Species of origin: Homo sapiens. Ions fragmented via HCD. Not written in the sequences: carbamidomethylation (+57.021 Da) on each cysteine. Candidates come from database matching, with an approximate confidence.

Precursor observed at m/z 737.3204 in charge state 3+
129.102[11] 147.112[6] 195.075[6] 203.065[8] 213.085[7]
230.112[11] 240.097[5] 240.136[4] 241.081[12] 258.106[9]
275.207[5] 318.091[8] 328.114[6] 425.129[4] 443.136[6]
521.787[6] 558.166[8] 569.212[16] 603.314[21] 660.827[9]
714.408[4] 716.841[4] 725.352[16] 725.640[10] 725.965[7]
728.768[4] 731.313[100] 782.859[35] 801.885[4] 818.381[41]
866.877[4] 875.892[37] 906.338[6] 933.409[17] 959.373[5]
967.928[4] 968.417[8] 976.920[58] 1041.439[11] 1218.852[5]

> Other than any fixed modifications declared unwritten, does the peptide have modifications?
The answer is no.

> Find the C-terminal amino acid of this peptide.
Residue: lysine (K).

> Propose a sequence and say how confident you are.
#1 QESDDADEDYGRDSGPPTKK (confidence 99%)

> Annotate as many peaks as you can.
y1 = 147.112, y2 = 275.207, y7 = 714.408, y10(2+) = 521.787, y11(2+) = 603.314, y12(2+) = 660.827, y13(2+) = 725.352, y14(2+) = 782.859, y15(2+) = 818.381, y16(2+) = 875.892, y17(2+) = 933.409, y18(2+) = 976.920, y19(2+) = 1041.439, b2 = 258.106, y1-H2O = 129.102, y13-NH3(2+) = 716.841, y16-H2O(2+) = 866.877, y18-H2O(2+) = 967.928, y18-NH3(2+) = 968.417, b2-H2O = 240.097, b2-NH3 = 241.081, b3-NH3 = 328.114, b4-NH3 = 443.136, b5-NH3 = 558.166, b18-H2O(2+) = 959.373, a2 = 230.112, p-H2O(3+) = 731.313, int SD = 203.065, int SDD = 318.091

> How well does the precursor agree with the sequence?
-0.6 ppm, based on a calculated m/z of 737.3208.